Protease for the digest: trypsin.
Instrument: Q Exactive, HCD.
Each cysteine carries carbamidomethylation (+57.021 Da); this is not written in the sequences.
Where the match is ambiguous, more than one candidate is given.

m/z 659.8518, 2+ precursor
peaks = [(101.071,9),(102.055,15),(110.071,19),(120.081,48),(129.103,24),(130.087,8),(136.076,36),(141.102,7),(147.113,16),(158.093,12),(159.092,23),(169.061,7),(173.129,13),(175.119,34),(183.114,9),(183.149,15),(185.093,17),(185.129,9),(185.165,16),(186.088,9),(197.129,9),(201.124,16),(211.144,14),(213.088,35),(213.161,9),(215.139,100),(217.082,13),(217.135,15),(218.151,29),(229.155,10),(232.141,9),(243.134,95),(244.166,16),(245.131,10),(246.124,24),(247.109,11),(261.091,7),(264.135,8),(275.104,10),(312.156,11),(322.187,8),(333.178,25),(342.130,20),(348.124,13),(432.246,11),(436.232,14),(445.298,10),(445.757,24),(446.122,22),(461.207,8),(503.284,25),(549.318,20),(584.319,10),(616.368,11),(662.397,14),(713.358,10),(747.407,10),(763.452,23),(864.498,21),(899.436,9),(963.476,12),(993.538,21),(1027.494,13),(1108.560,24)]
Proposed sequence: IELSEMIAVDAK (confidence 99%)
Mods: none; Elemental formula: C57H99N13O20S; Bond coverage: 9 of 11; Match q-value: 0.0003; Order not fixed by the main ion series: I1-E2, S4-E5
Peak labels: 147.11: y1, 218.15: y2, 333.18: y3, 432.25: y4, 503.28: y5, 616.37: y6, 747.41: y7, 963.48: y9, 243.13: b2, 129.10: y1-H2O, 130.09: y1-NH3, 201.12: y2-NH3, 215.14: a2, 348.12: internal-SEM, 461.21: internal-LSEM, 102.06: imm(E)